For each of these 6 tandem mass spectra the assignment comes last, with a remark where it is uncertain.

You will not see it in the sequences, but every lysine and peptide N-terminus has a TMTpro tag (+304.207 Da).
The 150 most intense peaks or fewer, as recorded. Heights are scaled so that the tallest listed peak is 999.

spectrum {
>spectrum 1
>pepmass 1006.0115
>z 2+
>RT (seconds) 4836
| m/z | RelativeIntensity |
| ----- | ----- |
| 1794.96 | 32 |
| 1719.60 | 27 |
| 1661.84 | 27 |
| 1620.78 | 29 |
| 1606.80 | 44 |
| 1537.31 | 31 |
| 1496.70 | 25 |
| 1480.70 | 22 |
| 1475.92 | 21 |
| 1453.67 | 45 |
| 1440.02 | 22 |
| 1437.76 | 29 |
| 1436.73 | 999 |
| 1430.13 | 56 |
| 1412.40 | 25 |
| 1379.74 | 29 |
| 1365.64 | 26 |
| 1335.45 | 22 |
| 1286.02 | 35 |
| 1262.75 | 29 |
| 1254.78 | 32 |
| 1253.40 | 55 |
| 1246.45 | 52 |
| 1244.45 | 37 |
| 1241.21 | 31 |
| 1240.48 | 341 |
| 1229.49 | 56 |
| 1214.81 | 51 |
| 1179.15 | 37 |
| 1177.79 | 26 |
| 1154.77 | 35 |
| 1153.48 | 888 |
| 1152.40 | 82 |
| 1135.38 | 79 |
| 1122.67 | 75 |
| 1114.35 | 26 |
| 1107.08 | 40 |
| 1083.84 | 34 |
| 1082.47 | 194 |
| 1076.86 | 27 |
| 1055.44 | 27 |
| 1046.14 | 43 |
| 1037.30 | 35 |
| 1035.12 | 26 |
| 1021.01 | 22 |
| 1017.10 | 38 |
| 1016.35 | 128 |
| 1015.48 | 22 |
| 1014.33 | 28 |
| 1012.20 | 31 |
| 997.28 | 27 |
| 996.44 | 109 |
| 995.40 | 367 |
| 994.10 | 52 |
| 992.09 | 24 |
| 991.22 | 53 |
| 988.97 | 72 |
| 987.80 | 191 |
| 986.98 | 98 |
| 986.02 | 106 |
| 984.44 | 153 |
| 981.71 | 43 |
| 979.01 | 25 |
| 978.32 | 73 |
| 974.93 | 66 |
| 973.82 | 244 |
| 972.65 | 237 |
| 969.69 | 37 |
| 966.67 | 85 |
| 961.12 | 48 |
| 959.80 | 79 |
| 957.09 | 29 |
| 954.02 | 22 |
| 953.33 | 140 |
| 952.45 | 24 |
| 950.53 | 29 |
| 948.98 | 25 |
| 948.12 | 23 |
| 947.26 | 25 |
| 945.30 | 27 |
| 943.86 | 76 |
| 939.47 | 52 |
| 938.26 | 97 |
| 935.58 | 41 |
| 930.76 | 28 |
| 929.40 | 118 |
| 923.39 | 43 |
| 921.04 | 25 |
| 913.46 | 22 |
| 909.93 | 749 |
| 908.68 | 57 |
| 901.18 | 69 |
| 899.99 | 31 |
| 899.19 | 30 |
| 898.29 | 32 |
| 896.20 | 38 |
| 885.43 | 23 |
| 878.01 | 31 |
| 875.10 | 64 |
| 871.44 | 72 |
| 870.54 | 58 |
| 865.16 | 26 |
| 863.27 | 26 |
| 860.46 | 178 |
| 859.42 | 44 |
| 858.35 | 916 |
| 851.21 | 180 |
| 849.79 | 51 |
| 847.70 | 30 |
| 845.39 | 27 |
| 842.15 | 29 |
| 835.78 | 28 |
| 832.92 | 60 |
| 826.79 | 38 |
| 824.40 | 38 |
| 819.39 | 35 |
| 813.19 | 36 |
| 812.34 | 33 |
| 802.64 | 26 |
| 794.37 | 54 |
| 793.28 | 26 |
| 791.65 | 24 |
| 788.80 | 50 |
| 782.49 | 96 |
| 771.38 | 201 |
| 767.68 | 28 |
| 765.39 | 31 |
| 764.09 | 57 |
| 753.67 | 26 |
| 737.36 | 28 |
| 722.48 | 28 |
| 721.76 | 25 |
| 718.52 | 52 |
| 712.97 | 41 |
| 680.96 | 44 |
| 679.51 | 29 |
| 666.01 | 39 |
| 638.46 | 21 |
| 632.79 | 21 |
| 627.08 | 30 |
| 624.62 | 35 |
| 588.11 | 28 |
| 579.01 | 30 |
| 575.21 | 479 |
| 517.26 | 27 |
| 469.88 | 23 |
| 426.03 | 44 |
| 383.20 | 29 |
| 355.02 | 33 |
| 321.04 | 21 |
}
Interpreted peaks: 575.21 is y6, 771.38 is y8 +PV, 858.35 is y9 +S, 929.40 is y10 +A, 1016.35 is y11 +S, 1229.49 is y14 +GGV, 782.49 is b5, 995.40 is b8 +GGV, 1082.47 is b9 +S, 1153.48 is b10 +A, 1240.48 is b11 +S, 1436.73 is b13 +PV, 1620.78 is b15 +PS, 1135.38 is b10-H2O, 859.42 is y9 13C, 996.44 is b8 13C, 1437.76 is b13 13C
Likeliest peptide: SSSSEGGVSASPVPSVVSS [90%]
Molecular formula: C77[13C]7H140N20[15N]2O34
Error: +0.3 ppm
Intensity explained: 42%
Bond coverage: 7 of 18
Termini: one end was not made by the enzyme
Stretches of unproven order: S1-E5, G6-V8, P12-V13, P14-S15, V16-S19

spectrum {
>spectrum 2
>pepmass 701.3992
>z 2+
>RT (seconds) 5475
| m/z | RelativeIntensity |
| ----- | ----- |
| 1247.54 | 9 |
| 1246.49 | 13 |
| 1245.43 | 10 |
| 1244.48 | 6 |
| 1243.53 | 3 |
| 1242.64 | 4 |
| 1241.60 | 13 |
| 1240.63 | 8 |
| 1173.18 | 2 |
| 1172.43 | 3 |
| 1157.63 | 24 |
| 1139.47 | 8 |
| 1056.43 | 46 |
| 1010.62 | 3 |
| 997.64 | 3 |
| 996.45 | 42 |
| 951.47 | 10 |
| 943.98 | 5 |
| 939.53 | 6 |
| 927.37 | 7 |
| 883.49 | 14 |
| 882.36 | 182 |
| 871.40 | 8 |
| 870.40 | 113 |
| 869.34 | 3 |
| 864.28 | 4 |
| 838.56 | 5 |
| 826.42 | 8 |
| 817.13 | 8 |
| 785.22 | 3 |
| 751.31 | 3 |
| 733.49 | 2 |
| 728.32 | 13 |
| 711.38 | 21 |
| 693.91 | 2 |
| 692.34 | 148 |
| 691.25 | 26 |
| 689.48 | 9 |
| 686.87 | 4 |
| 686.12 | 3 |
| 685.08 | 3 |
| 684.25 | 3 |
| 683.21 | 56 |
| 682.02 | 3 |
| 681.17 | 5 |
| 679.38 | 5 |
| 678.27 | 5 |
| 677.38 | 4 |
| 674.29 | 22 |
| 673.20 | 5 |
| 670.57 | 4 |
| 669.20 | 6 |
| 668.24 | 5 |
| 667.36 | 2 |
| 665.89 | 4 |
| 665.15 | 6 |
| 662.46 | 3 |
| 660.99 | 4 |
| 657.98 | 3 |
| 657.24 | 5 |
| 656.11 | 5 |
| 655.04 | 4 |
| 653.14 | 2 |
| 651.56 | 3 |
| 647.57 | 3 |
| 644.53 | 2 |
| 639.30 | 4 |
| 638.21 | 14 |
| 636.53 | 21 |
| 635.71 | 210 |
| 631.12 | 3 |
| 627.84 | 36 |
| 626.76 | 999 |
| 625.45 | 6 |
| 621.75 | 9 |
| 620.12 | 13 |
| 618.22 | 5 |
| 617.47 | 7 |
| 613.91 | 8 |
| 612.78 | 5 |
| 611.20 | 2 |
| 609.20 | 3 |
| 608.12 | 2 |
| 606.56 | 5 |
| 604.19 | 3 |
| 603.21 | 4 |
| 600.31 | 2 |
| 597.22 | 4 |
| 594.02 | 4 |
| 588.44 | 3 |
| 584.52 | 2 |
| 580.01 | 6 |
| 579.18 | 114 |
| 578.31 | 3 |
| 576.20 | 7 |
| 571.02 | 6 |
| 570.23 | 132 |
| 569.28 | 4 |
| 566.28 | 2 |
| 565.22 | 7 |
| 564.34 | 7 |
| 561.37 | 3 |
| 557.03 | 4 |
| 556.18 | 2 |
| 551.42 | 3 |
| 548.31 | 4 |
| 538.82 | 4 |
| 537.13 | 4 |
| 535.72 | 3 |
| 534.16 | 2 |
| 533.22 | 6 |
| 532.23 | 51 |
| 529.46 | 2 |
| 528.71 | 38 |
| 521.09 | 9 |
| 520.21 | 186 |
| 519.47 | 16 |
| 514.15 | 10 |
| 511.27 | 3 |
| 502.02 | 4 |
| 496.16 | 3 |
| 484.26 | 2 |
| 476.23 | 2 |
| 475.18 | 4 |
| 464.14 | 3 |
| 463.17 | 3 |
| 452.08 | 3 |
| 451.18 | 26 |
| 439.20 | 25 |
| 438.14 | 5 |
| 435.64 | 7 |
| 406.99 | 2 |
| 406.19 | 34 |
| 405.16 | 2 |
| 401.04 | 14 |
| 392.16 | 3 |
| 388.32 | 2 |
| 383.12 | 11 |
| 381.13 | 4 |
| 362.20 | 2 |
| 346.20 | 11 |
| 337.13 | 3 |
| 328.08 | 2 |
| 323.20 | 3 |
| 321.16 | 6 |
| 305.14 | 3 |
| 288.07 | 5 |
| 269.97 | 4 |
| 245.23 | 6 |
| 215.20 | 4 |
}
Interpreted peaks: 532.23 is y5, 882.36 is y9, 996.45 is y10 +N, 406.19 is b1 +T, 520.21 is b2 +N, 674.29 is b4 +PG, 870.40 is b6 +PV, 1056.43 is b8 +GE, 1157.63 is b9 +T, 692.34 is precursor-H2O++, 406.99 is b1 13C, 521.09 is b2 13C, 533.22 is y5 13C, 871.40 is b6 13C, 883.49 is y9 13C, 997.64 is y10 13C
Likeliest peptide: TNPGPVGETLL [99%]
Molecular formula: C56[13C]7H105N13[15N]2O20
Error: +0.2 ppm
Intensity explained: 28%
Bond coverage: 6 of 10
Termini: one end was not made by the enzyme
Stretches of unproven order: P3-G4, P5-V6, G7-E8

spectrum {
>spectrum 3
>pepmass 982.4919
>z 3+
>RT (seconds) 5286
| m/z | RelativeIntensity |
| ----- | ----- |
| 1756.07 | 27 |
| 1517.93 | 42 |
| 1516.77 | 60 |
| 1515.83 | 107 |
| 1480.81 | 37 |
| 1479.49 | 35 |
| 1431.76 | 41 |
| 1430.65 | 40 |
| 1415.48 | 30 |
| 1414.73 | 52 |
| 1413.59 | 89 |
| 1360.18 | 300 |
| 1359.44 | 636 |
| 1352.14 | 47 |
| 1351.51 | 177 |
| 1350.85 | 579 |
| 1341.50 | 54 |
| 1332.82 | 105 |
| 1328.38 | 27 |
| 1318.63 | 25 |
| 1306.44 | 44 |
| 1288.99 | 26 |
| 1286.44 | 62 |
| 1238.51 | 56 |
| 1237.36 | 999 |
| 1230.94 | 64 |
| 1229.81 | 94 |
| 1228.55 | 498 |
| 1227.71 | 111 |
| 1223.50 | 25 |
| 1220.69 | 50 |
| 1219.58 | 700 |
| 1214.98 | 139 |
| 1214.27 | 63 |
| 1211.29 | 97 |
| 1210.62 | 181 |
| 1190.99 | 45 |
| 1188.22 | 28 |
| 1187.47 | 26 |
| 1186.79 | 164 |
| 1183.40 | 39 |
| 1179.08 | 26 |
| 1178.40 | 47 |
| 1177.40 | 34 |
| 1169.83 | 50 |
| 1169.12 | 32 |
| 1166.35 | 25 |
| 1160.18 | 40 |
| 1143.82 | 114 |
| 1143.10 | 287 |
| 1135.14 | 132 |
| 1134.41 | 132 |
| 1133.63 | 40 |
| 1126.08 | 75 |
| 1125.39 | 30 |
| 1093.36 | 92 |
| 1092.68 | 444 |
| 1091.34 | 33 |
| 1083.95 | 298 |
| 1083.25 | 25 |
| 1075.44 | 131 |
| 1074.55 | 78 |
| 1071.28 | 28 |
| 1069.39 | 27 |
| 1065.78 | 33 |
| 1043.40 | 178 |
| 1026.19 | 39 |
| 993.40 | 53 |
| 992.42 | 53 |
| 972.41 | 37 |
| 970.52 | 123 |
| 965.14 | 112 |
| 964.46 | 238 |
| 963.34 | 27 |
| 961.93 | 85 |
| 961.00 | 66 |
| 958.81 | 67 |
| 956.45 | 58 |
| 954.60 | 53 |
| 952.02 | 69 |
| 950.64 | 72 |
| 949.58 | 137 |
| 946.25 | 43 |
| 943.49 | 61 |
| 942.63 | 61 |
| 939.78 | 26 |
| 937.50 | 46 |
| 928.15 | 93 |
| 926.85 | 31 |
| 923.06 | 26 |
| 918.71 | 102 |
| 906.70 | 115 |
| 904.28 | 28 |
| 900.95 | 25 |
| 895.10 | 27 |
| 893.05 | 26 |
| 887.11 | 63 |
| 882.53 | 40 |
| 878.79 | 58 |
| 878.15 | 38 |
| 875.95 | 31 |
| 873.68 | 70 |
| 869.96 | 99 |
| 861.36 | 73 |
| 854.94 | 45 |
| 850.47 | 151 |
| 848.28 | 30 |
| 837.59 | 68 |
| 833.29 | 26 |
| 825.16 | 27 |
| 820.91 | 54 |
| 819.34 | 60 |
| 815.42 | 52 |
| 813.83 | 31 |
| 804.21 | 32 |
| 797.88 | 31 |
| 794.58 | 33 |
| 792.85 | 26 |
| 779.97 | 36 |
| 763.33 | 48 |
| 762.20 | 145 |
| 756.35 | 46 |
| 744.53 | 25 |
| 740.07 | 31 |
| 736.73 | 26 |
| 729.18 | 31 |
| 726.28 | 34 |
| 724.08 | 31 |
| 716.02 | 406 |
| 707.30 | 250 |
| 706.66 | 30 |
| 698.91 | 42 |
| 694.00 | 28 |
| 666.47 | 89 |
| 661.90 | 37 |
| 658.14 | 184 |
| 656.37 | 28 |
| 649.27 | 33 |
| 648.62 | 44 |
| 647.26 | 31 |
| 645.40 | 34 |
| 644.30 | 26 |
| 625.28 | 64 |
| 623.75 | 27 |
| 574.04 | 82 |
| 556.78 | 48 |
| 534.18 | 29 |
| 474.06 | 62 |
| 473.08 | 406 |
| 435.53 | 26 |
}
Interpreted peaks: 473.08 is y4, 762.20 is y7 +TST, 861.36 is y8 +V, 1515.83 is y14, 666.47 is b9++, 1430.65 is b10 +V, 716.02 is b10++, 928.15 is b14++, 1043.40 is b16++ +ET, 1092.68 is b17++ +V, 1143.10 is b18++ +T, 1186.79 is b19++ +S, 1237.36 is b20++ +T, 1359.44 is b22++ +PM(ox), 1413.59 is b10-NH3, 1083.95 is b17-H2O++ or b17-NH3++, 1228.55 is b20-H2O++ or b20-NH3++, 474.06 is y4 13C, 763.33 is y7 13C, 1414.73 is b10-NH3 13C, 1431.76 is b10 13C, 1516.77 is y14 13C
Likeliest peptide: QHESTIESDVPIDVETVTSTPM(ox)PL [95%]
Molecular formula: C120[13C]7H206N28[15N]2O47S
Error: -0.3 ppm
Intensity explained: 37%
Bond coverage: 9 of 23
Termini: one end was not made by the enzyme
Stretches of unproven order: Q1-D9, P11-V14, E15-T16, P21-M22, P23-L24

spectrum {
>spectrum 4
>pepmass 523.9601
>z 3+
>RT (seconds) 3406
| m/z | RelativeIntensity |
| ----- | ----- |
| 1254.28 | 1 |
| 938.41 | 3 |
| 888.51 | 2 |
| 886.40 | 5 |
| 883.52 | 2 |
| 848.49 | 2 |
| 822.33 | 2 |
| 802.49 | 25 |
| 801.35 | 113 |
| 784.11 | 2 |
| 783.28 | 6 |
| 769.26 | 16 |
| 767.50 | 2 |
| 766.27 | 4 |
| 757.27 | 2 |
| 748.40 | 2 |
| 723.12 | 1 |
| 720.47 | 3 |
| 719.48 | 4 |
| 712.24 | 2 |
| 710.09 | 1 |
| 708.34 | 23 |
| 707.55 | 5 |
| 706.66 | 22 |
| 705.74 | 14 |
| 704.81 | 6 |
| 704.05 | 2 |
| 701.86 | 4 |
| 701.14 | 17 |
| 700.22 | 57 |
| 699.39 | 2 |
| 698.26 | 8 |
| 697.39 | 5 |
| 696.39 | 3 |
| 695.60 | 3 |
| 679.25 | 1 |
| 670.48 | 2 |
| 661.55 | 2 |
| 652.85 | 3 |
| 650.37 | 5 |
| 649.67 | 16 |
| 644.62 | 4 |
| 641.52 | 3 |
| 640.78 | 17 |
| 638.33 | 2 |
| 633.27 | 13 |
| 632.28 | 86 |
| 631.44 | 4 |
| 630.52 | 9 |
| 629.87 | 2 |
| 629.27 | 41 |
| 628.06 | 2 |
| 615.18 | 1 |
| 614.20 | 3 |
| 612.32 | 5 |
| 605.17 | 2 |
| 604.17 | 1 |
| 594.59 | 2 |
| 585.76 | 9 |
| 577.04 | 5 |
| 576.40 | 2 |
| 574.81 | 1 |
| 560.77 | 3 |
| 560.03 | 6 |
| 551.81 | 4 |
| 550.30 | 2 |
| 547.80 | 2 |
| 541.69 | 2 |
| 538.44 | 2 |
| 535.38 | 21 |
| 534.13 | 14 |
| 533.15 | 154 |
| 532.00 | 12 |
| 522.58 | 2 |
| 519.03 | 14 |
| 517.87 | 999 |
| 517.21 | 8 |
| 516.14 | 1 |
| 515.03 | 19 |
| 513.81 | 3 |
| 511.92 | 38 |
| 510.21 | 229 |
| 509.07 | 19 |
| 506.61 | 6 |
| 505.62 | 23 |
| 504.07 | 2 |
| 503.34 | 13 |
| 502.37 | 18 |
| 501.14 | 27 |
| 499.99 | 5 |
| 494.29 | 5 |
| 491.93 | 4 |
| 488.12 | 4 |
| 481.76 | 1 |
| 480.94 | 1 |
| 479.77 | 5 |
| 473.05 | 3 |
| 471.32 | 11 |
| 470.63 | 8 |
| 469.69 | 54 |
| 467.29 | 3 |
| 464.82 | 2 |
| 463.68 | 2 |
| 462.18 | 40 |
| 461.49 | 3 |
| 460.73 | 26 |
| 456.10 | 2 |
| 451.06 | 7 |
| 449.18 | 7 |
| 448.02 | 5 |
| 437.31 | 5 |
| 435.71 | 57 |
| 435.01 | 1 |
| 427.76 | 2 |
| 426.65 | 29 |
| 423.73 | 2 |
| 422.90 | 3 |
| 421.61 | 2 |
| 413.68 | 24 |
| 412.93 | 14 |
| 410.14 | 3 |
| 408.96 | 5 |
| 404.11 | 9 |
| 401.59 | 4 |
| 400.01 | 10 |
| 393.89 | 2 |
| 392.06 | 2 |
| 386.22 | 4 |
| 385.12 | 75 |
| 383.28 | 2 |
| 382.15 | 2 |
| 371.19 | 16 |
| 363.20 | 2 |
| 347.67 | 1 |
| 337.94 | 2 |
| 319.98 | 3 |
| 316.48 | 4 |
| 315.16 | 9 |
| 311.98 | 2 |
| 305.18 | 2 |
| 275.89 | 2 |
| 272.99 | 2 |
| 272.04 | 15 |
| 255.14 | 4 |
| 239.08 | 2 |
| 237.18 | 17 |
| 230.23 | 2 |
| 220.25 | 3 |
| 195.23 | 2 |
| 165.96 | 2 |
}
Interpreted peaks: 501.14 is y4, 629.27 is y5 +Q, 700.22 is y6 +A, 801.35 is y7 +T, 469.69 is y8++ +H, 533.15 is b2 +VE, 632.28 is b3 +V, 385.12 is b4++ +H, 435.71 is b5++ +T, 535.38 is b7++ +AQ, 460.73 is y8-H2O++, 510.21 is y9-H2O++, 426.65 is b5-H2O++, 462.18 is b6-H2O++, 517.87 is precursor-H2O+++, 534.13 is b2 13C, 633.27 is b3 13C, 701.14 is y6 13C, 802.49 is y7 13C
Likeliest peptide: VEVHTAQTQPR [99%]
Molecular formula: C61[13C]7H113N19[15N]2O21
Error: -0.7 ppm
Intensity explained: 74%
Bond coverage: 6 of 10
Termini: one end was not made by the enzyme
Stretches of unproven order: V1-E2, T8-R11

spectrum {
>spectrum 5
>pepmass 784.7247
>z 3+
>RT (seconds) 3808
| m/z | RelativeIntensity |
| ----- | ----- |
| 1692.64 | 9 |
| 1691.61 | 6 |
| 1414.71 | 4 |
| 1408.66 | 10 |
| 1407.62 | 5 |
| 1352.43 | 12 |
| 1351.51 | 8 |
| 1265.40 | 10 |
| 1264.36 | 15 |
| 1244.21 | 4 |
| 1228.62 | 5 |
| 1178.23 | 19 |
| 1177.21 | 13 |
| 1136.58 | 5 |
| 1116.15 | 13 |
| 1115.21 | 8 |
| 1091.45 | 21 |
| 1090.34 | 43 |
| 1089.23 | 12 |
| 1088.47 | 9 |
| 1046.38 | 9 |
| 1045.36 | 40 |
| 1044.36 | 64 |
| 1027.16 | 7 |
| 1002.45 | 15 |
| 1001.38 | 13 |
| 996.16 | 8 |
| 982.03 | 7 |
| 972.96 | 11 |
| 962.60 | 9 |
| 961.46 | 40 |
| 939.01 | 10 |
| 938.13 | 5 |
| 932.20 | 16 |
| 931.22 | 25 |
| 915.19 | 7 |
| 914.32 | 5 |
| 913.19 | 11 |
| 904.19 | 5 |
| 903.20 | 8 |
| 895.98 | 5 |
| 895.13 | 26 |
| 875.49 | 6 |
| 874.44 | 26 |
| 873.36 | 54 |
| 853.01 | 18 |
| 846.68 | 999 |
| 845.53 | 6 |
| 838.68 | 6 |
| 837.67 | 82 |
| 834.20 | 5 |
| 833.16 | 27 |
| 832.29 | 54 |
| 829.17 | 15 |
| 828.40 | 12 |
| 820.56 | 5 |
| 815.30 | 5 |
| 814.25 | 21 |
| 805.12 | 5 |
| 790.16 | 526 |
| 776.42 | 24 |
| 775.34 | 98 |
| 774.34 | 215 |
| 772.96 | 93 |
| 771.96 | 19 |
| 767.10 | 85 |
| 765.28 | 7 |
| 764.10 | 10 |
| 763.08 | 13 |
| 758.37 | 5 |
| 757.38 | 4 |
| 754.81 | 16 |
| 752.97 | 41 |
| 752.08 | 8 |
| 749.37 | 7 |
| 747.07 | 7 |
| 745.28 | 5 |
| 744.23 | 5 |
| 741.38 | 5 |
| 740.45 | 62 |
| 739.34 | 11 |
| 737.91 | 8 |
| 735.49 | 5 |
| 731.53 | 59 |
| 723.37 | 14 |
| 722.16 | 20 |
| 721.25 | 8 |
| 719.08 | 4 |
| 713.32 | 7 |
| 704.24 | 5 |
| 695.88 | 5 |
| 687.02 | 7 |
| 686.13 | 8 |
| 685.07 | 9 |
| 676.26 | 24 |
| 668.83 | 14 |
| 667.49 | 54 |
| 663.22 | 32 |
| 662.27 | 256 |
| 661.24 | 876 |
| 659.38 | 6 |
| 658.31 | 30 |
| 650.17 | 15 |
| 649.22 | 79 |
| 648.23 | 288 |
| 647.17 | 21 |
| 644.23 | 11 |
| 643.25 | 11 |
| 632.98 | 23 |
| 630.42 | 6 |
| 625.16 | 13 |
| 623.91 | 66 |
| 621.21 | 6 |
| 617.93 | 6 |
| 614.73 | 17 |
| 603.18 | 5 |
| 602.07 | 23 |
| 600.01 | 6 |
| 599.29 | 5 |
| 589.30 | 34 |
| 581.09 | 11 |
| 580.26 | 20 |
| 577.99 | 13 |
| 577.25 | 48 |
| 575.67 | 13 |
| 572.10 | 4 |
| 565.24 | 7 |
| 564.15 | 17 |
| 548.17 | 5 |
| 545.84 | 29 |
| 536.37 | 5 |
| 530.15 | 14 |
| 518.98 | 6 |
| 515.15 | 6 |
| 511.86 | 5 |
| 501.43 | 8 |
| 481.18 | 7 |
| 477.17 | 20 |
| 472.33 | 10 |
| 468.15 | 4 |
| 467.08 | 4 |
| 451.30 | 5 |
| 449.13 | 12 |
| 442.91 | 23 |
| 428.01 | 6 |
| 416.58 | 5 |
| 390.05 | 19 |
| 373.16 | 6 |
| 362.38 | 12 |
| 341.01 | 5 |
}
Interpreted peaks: 661.24 is y6, 774.34 is y7 +L, 873.36 is y8 +V, 577.25 is b4, 648.23 is b5 +A, 832.29 is b7 +PS, 961.46 is b8 +E, 1090.34 is b9 +E, 589.30 is b10++ +S, 632.98 is b11++ +S, 676.26 is b12++ +S, 740.45 is b13++ +Q, 790.16 is b14++ +V, 846.68 is b15++ +L, 895.13 is b16++ +P, 814.25 is b7-H2O, 837.67 is b15-H2O++ or b15-NH3++, 649.22 is b5 13C, 662.27 is y6 13C, 775.34 is y7 13C, 815.30 is b7-H2O 13C, 833.16 is b7 13C, 874.44 is y8 13C, 962.60 is b8 13C, 1091.45 is b9 13C
Likeliest peptide: GSGAAPSEESSSQVLPSSSQR [99%]
Molecular formula: C89[13C]7H159N27[15N]2O39
Error: -0.1 ppm
Intensity explained: 70%
Bond coverage: 12 of 20
Termini: one end was not made by the enzyme
Stretches of unproven order: G1-A4, P6-S7, S17-R21

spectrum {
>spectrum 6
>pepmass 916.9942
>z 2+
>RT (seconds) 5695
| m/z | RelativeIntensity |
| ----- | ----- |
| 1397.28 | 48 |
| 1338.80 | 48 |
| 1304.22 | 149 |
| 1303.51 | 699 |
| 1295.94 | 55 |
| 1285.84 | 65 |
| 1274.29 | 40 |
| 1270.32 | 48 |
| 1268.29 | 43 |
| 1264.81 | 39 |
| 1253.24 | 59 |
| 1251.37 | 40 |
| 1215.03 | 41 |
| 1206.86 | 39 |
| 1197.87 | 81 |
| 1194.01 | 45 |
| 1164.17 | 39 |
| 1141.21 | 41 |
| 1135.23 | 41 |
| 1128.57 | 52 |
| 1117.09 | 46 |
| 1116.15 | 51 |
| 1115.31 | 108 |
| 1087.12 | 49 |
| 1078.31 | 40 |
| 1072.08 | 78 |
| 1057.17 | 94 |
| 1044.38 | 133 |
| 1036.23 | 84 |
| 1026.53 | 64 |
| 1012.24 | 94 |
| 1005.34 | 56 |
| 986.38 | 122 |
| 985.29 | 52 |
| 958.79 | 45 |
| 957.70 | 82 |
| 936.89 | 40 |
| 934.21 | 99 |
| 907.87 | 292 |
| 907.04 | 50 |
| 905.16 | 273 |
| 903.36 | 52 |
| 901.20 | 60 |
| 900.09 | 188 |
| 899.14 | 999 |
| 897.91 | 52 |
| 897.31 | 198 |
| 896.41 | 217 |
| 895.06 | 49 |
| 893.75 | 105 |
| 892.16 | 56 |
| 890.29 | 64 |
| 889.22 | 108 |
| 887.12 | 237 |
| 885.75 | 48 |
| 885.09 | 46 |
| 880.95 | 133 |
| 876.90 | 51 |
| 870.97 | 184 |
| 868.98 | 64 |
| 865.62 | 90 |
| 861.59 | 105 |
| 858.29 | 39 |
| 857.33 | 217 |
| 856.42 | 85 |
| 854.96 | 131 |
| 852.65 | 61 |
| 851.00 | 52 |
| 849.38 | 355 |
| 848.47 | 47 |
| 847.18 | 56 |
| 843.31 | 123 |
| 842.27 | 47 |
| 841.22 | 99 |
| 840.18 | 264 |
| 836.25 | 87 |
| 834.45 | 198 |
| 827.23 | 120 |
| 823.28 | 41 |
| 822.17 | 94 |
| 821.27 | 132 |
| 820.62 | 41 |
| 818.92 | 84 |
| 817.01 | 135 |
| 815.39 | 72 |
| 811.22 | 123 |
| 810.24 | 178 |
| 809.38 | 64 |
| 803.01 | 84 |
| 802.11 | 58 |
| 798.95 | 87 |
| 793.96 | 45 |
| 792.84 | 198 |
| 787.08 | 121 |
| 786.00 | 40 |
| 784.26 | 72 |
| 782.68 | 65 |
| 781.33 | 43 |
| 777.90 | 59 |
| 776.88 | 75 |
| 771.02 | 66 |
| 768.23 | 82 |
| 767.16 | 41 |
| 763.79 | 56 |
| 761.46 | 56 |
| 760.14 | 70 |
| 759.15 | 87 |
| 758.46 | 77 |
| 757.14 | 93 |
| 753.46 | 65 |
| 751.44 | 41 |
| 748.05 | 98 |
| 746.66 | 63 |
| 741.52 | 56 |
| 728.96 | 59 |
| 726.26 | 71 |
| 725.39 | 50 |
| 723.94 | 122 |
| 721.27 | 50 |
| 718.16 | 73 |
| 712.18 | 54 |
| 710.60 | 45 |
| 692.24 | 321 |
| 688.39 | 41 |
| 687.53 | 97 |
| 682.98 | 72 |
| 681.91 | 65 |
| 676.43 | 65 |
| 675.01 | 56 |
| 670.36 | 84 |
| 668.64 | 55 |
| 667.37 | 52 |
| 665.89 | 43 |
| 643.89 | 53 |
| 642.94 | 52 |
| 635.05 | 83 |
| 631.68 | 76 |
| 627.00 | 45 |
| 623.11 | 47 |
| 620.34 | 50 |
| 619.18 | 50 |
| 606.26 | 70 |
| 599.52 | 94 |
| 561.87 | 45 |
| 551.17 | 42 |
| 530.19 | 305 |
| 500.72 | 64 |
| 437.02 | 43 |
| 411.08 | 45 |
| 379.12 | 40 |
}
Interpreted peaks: 530.19 is y5, 718.16 is y7 +ST, 847.18 is y8 +E, 934.21 is y9 +S, 899.14 is b6, 986.38 is b7 +S, 1115.31 is b8 +E, 1303.51 is b10 +ST, 768.23 is b5-H2O, 907.87 is precursor-H2O++, 900.09 is b6 13C, 1116.15 is b8 13C
Likeliest peptide: IDGPVISESTPIAET [45%]; or anything else [55%]

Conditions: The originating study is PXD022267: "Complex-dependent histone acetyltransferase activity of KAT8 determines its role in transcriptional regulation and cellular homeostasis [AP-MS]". Source organism: Homo sapiens. enzyme=trypsin. The measurements used Orbitrap Fusion Lumos as the mass spectrometer and CID for fragmentation. Expect fragment mass errors of up to 0.5 m/z.